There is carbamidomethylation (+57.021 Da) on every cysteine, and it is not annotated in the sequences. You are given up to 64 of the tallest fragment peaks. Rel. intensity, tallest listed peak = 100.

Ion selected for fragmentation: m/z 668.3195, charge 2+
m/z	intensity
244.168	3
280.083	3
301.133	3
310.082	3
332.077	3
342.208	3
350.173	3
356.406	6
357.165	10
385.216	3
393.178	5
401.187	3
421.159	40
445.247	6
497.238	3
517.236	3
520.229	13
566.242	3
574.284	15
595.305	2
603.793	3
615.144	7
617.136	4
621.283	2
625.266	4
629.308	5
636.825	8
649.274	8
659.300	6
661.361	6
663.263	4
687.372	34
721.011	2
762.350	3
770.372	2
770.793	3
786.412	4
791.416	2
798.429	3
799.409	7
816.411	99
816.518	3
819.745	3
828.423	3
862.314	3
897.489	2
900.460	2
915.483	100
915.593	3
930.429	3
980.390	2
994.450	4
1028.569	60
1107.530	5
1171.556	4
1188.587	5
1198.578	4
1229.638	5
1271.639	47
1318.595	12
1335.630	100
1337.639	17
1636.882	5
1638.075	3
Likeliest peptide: M[+15.9949]CLVEIENSPK (confidence 99%)
Mods: oxidation on M1; Monoisotopic mass: 1334.6210 Da; Error: +2.6 ppm; Explained intensity: 66%; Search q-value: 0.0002; Species: Phytophthora nicotianae; Measured neutral mass: 1334.624 Da; Stretches of unproven order: N8-S9, P10-K11
Fragment annotation: precursor = 1335.630; y8 = 915.483; y7 = 816.411; y9 = 1028.569; b3 = 421.159; y6 = 687.372; y5 = 574.284; b4 = 520.229; b5 = 649.274; y4 = 445.247; y10 = 1188.587; y10-NH3 = 1171.556; a2 = 280.083; y2 = 244.168; b6 = 762.350; y8-H2O = 897.489

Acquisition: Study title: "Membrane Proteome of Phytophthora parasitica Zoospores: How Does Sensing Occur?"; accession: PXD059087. Sample organism: Phytophthora nicotianae. Sample details: material: zoospore flagella membrane fraction; time: zoospore stage; medium: V8 liquid medium, then 2% water agar for 7 days, zoospores released in water; extract: membrane-enriched (Mem-PER), SDS-PAGE gel band in-gel tryptic digest. Peptides were produced with trypsin as the protease. Measurements were performed with timsTOF Pro as the instrument.